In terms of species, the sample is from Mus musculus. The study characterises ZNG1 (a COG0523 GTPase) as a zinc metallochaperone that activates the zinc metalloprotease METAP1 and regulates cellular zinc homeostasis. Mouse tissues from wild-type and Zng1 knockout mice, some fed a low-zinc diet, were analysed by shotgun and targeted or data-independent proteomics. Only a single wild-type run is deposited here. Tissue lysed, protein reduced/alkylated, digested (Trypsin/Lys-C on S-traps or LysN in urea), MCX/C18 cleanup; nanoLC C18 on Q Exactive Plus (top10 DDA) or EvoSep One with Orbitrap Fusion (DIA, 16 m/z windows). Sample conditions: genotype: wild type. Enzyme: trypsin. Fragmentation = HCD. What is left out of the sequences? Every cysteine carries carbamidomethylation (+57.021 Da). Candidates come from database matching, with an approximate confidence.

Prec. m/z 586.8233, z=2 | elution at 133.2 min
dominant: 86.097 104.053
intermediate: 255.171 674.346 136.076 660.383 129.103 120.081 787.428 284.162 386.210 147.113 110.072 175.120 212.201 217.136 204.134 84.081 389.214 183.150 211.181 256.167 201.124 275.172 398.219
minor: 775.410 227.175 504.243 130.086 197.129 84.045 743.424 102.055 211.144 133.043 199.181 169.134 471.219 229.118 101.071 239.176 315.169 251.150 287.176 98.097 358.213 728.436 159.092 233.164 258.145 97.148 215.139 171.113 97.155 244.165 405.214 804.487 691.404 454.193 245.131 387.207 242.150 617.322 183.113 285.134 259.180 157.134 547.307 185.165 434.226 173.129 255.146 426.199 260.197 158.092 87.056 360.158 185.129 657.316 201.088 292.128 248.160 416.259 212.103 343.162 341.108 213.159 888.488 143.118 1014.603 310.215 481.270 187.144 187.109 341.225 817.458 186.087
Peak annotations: 147.11 is y1 +K; 204.13 is y2 +G; 275.17 is y3 +A; 389.21 is y4 +N; 504.24 is y5 +D; 617.32 is y6 +L; 674.35 is y7 +G; 787.43 is y8 +L; 255.17 is b2 +[Formyl]-LL; 386.21 is b3 +M; 129.10 is y1-18; 130.09 is y1-17; 187.11 is y2-17; 258.15 is y3-17; 657.32 is y7-17; 227.18 is a2; 358.21 is a3; 143.12 is int LG-28; 158.09 is int NA-28; 171.11 is int LG; 186.09 is int NA; 201.12 is int LD-28; 217.14 is int LM-28; 229.12 is int LD; 245.13 is int LM; 343.16 is int LDN; 84.08 is imm. K-17; 86.10 is imm. L/I; 87.06 is imm. N; 104.05 is imm. M
Possible peptides: {"[Formyl]-LLMLGLDNAGK": "fairly high"}
Monoisotopic mass: 1171.6271 Da; Mass error: +4.2 ppm; Intensity explained: 57%; Bonds covered: 9 of 10; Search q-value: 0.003; Neutral mass: 1171.632 Da; Order not shown by the fragments: L1-L2